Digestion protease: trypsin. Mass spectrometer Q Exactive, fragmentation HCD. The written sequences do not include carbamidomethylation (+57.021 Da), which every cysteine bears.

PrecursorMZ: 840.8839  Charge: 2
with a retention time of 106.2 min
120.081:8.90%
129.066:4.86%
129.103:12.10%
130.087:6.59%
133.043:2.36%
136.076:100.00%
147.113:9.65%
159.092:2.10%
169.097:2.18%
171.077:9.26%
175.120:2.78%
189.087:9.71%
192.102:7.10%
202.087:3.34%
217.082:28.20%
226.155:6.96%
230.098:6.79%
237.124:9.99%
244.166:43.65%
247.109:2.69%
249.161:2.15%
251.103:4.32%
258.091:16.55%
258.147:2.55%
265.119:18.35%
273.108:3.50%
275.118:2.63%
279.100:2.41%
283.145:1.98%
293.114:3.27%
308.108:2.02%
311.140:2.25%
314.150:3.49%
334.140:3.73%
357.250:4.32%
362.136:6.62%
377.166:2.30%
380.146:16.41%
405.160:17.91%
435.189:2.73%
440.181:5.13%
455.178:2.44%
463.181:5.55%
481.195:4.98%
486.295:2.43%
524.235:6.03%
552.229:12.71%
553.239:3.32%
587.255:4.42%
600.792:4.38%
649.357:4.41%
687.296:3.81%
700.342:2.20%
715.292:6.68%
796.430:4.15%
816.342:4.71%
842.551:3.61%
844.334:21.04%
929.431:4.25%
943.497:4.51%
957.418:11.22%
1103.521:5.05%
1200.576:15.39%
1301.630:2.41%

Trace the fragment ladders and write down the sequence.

The precursor at m/z 840.8839 with charge 2+ has a neutral mass of 1679.753 Da.

Starting from water plus a proton (19.018), the y series reads from the C-terminus:
y1 147.113: +128.095 = K
y2 244.166: +97.053 = P
y3 357.250: +113.084 = L/I
y4 486.295: +129.045 = E
y5 649.357: +163.062 = Y
y6 796.430: +147.073 = F
y7 943.497: +147.067 = F
y8 1103.521: +160.024 = C(+57.02)
y9 1200.576: +97.055 = P
y10 1301.630: +101.054 = T
What remains between the final y ion and the whole peptide (MH+)? 379.13 = an unread stretch

Here is the b series, read from the N-terminus and starting from a proton (1.007):
b2 217.082: +216.075 = a gap (could be D + T, or E + S, in either order)
b3 380.146: +163.064 = Y
b4 481.195: +101.049 = T

Partial sequence: <gap 216.075>YTPCFFYELPK. Mass does not tell L from I, so L stands for either.

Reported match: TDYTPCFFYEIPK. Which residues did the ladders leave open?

TD weighs 216.075, for the gap of 216.075.
Whole peptide: calculated 1679.754 Da, measured 1679.753.

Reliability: confident
Ion assignments:
mz,ion
120.08,immonium F
129.10,y(1)-H2O
130.09,y(1)-NH3
133.04,immonium C(cam)
136.08,immonium Y
147.11,y(1)
189.09,a(2)
217.08,b(2)
226.16,y(2)-H2O
230.10,int PC-CO
237.12,int YT-CO
244.17,y(2)
247.11,int YT-H2O
251.10,int DY-CO
258.09,int PC
265.12,int YT
279.10,int DY
283.15,int FY-CO
293.11,int YE
308.11,int CF
311.14,int FY
357.25,y(3)
362.14,b(3)-H2O
380.15,b(3)
405.16,int PCF
440.18,int FYE
455.18,int CFF
463.18,b(4)-H2O
481.20,b(4)
486.30,y(4)
552.23,int PCFF
587.26,int FFYE
600.79,y(9)^2
649.36,y(5)
715.29,int PCFFY
796.43,y(6)
844.33,int PCFFYE
943.50,y(7)
1103.52,y(8)
1200.58,y(9)
1301.63,y(10)